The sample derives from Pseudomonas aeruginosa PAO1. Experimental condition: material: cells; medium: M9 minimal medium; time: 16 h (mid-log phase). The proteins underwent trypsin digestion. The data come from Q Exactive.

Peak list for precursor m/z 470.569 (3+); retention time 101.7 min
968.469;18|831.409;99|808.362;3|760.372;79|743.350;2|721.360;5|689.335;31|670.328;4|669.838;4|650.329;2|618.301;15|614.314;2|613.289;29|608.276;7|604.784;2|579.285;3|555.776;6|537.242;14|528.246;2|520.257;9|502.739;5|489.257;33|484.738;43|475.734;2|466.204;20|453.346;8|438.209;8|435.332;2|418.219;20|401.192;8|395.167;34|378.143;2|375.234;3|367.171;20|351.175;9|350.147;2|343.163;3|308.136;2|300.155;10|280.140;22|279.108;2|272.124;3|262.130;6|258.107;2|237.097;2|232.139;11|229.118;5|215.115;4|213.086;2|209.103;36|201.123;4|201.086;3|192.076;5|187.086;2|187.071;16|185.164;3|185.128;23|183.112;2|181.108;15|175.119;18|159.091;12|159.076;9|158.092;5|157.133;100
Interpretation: ALDAAHAAAEAWGR
Reliability: 99%
Calculated monoisotopic mass: 1408.6848 Da
Marked peaks: 157.133 -> a(2), 158.092 -> y(1)-NH3, 159.076 -> int DA-CO, 159.091 -> imm. W, 175.119 -> y(1), 181.108 -> int AH-CO, 185.128 -> b(2), 187.071 -> int DA, 201.086 -> int AE, 201.123 -> int LD-CO, 209.103 -> int AH, 215.115 -> y(2)-NH3, 229.118 -> int LD, 232.139 -> y(2), 258.107 -> int DAA, 272.124 -> int AAE, 280.140 -> int AAH, 300.155 -> b(3), 343.163 -> int AAAE, 351.175 -> int AAHA, 395.167 -> int DAAH, 401.192 -> y(3)-NH3, 418.219 -> y(3), 475.734 -> y(9)-H2O++, 484.738 -> y(9)++, 489.257 -> y(4), 520.257 -> y(10)++, 555.776 -> y(11)++, 579.285 -> b(6), 613.289 -> y(12)++, 618.301 -> y(5), 650.329 -> b(7), 689.335 -> y(6), 721.360 -> b(8), 743.350 -> y(7)-NH3, 760.372 -> y(7), 831.409 -> y(8), 968.469 -> y(9)